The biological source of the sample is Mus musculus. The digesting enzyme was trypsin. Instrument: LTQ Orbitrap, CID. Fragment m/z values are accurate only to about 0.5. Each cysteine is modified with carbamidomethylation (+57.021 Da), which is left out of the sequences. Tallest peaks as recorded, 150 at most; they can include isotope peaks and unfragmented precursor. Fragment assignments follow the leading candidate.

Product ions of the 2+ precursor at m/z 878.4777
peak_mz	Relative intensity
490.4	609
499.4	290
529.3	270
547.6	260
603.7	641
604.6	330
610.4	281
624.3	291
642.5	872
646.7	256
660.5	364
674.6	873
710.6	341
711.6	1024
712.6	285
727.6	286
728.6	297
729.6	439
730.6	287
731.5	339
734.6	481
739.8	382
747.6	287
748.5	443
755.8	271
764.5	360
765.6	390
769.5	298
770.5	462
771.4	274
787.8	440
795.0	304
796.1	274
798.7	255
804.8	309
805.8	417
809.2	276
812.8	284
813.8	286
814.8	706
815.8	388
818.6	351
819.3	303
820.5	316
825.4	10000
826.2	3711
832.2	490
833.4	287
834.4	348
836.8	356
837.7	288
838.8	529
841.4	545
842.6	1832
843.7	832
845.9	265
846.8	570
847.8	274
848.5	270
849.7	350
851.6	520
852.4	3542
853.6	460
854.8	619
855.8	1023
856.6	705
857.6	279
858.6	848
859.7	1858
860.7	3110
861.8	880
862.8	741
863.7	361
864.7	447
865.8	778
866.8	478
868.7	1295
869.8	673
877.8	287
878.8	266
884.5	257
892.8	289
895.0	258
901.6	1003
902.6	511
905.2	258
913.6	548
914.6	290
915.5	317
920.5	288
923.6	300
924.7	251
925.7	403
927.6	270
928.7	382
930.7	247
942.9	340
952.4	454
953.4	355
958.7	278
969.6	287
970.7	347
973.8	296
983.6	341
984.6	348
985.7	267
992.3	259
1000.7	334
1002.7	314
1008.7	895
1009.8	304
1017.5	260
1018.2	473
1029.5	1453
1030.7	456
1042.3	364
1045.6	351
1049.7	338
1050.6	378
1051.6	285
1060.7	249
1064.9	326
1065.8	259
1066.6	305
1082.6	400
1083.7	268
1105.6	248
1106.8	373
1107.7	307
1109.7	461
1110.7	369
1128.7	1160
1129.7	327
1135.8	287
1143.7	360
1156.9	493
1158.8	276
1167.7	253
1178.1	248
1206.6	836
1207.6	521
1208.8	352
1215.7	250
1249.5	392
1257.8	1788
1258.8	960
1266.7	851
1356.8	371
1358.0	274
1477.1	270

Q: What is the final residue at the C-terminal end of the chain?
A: Lysine [K].

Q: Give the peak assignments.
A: y11 (1257.8), y9 (1029.5), y10 (1128.7), y8 (901.6), y11 iso1 (1258.8), y6 (674.6), b12 (1266.7), y4 (490.4), y8 iso1 (902.6), y9 iso1 (1030.7), b9-NH3 (952.4), b10 (1082.6), y12 (1356.8), b9-NH3 iso1 (953.4), y10 iso1 (1129.7), y7-H2O (769.5), b5 (499.4), b9 (969.6), b6-H2O (610.4), b10 iso1 (1083.7)

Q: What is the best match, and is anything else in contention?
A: LDGNVEVQNIAIELTK (confidence 99%)

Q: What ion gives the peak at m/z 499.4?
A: At m/z 499.4: b5, corresponding to the first 5 residues (LDGNV), charge 1+.

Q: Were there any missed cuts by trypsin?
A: No site was missed.

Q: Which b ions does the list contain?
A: b5, b9, b10 and b12.